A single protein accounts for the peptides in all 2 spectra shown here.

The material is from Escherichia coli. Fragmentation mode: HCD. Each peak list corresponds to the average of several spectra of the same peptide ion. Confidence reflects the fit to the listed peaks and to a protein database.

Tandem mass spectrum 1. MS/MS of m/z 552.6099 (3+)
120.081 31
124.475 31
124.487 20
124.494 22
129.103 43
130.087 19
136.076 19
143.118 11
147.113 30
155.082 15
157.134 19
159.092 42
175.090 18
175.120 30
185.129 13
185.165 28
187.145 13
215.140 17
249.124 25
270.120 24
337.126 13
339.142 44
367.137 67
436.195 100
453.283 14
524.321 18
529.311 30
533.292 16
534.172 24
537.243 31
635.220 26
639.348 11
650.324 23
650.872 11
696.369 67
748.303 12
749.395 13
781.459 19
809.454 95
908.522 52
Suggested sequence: KGGPLADGIVITPSH[Phospho]N (0.99)
Explained peaks: 809.454 (b9) | 696.369 (b8) | 908.522 (b10) | 635.220 (y5) | 534.172 (y4) | 781.459 (a9) | 524.321 (b6) | 453.283 (b5) | 748.303 (y6) | 639.348 (b7)

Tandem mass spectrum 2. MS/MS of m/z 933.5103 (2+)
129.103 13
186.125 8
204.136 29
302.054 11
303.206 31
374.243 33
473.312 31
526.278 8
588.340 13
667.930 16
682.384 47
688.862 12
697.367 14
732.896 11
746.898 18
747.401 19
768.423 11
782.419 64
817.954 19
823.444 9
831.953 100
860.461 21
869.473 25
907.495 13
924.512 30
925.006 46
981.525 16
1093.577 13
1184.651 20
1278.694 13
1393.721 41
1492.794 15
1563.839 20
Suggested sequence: LFQHRPQWGKDVAVGK (0.99)
Explained peaks: 831.953 (b14 2+) | 782.419 (b13 2+) | 682.384 (b5) | 925.006 (precursor-NH3 2+) | 1393.721 (b11) | 374.243 (y4) | 473.312 (y5) | 303.206 (y3) | 924.512 (precursor-H2O 2+) | 204.136 (y2) | 860.461 (b15 2+) | 1184.651 (y11) | 1563.839 (b13) | 747.401 (b12 2+ M+1) | 746.898 (b12 2+) | 1492.794 (b12) | 697.367 (b11 2+) | 1278.694 (b10) | 907.495 (b7) | 1093.577 (b8) | 129.103 (y1-H2O) | 588.340 (y6) | 823.444 (b14-NH3 2+) | 526.278 (b4) | 186.125 (y2-H2O)

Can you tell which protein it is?
Phosphoglucomutase (pgm, P36938).

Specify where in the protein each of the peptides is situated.
KGGPLADGIVITPSHN (133-148), LFQHRPQWGKDVAVGK (332-347).

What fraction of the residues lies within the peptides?
Out of 546 residues, 32; that is 6%.